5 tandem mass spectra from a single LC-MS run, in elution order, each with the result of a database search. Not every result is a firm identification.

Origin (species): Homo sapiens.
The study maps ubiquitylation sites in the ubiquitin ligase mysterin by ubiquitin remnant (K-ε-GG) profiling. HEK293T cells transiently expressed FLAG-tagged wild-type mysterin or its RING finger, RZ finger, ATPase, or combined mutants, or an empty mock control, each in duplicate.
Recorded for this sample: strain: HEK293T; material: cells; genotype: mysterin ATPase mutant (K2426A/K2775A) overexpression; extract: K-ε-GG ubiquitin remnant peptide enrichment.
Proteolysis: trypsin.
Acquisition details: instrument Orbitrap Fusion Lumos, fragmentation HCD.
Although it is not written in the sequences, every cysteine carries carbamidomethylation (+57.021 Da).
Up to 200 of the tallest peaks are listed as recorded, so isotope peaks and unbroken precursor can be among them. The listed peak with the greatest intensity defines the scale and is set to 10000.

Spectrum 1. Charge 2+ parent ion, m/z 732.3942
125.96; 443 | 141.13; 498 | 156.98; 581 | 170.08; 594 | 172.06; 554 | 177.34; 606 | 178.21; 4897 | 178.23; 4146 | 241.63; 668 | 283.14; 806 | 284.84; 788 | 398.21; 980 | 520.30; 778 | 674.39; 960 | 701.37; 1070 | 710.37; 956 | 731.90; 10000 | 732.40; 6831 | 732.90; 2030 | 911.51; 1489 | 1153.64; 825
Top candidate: YFK(gg)GLMLVHNK [very likely, 90%]
Mods: a diglycine remnant of ubiquitin on K3
Peak labels: a2 (283.14), y3 (398.21), prec²⁺ (732.40), prec²⁺ iso1 (732.90), y8 (911.51), y9 (1153.64)

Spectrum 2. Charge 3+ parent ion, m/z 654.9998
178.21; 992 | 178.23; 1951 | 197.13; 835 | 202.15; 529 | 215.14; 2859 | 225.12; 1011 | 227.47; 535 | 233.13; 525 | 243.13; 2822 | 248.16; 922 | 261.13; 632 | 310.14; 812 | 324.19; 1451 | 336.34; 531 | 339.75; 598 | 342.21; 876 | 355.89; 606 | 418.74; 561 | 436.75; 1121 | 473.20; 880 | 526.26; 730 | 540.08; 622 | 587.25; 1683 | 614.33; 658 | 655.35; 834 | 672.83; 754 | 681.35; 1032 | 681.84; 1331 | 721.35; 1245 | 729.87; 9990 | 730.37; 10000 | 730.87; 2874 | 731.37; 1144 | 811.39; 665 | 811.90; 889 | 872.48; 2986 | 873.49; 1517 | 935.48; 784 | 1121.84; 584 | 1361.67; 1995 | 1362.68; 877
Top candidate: ELVYPPDYNPEGK(gg)VTK [very likely, 85%]
Mods: a diglycine remnant of ubiquitin on K13
Peak labels: a2 (215.14), b2-H2O (225.12), b2 (243.13), y2 (248.16), int PPD (310.14), b3-H2O (324.19), b3 (342.21), y7²⁺ (436.75), int YPPD (473.20), int PEGK(gg) (526.26), int PPDYN (587.25), y11-NH3²⁺ (672.83), y11²⁺ (681.35), y12-NH3²⁺ (721.35), y12²⁺ (729.87), y12²⁺ iso1 (730.37), y12²⁺ iso2 (730.87), y12²⁺ iso3 (731.37), y13²⁺ (811.39), y7 (872.48), y7 iso1 (873.49), y11 (1361.67)

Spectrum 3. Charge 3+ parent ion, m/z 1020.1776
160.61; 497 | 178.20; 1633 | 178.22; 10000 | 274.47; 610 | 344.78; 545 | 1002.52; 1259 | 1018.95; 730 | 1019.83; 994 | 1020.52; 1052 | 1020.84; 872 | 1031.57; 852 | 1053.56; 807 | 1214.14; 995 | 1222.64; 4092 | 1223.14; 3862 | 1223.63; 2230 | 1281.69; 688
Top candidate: VEEQEPELTSTPNFVVEVIKNDDGK(gg)K [long shot, 25%]; else VEEQEPELTSTPNFVVEVIK(gg)NDDGKK [long shot, 25%]; else VEEQEPELTSTPNFVVEVIKNDDGKK(gg) [long shot, 5%]
Same sequence; the site is what is uncertain.
Peak labels, assuming the first: y17²⁺ (1002.52), y8 (1031.57), y21-NH3²⁺ (1214.14), y21²⁺ (1222.64), y21²⁺ iso1 (1223.14)

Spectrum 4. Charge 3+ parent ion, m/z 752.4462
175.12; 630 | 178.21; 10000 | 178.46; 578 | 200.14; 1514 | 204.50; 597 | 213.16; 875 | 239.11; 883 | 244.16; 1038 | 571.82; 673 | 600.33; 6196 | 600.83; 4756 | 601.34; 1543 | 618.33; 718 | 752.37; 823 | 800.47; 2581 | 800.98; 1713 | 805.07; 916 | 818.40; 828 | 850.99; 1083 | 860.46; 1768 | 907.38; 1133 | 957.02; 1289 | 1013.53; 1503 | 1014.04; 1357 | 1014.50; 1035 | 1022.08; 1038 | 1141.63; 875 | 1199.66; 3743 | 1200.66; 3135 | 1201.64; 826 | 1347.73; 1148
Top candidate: VLLQTTPPHVIGQLDK(gg)LIR [toss-up, 60%]
Peak labels: y1 (175.12), b2 (213.16), y13²⁺ (800.47), y14²⁺ (850.99), y16-NH3²⁺ (957.02), y17²⁺ (1022.08)

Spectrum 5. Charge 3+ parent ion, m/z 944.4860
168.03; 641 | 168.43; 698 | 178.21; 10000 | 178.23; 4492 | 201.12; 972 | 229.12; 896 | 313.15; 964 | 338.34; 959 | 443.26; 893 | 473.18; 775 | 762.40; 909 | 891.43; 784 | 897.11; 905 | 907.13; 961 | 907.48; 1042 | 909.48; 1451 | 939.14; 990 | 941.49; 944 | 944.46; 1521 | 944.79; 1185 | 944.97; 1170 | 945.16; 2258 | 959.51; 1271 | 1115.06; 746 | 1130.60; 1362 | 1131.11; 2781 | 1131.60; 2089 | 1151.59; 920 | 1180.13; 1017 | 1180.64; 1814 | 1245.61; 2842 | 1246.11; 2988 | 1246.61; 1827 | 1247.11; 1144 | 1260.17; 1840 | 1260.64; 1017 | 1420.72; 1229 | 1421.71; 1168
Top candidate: (ac)-AAQCVTK(gg)VALNVSCANLLDKDIGSK [very likely, 90%]
Mods: acetylation on the N-terminus and a diglycine remnant of ubiquitin on K7
Peak labels: b3 (313.15), b4 (473.18), y7 (762.40), y17²⁺ (909.48), y20²⁺ (1130.60), y20²⁺ iso1 (1131.11), y20²⁺ iso2 (1131.60), y21²⁺ (1180.13), b10-H2O (1180.64), y22²⁺ (1260.17), y13 (1420.72), y13 iso1 (1421.71)